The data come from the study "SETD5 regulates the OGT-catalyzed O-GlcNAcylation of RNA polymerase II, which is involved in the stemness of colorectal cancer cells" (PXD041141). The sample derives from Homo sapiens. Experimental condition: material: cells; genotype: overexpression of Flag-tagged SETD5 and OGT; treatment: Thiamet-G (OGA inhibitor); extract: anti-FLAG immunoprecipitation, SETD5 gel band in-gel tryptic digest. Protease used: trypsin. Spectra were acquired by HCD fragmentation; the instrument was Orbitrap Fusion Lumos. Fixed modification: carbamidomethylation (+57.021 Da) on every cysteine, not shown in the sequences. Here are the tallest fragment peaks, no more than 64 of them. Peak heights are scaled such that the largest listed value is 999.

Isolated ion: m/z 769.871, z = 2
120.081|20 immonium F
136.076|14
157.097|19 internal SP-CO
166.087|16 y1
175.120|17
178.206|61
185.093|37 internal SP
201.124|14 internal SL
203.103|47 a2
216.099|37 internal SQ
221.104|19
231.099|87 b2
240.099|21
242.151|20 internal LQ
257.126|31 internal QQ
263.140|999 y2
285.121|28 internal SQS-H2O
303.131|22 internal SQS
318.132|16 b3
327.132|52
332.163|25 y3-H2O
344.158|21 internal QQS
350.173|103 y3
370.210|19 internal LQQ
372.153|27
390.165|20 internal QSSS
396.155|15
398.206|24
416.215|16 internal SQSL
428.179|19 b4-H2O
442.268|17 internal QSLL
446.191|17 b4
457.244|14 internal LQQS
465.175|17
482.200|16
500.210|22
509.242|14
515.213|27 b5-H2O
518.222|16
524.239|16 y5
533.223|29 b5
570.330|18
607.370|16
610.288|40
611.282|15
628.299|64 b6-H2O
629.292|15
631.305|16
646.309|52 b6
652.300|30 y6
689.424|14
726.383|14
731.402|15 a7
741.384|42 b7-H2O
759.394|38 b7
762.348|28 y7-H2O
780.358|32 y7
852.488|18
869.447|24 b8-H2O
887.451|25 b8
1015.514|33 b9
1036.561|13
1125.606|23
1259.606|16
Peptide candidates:
1. TESQSLLQQSSSPF (0.99)
PTMs: none
Share of listed intensity explained: 79%
Bond coverage: 11 of 13
From protein: Histone-lysine N-methyltransferase SETD5 (SETD5, Q9C0A6)
Position in protein: 1249-1262
Precursor neutral mass: 1537.727 Da
Peptide ends: one end was not made by the enzyme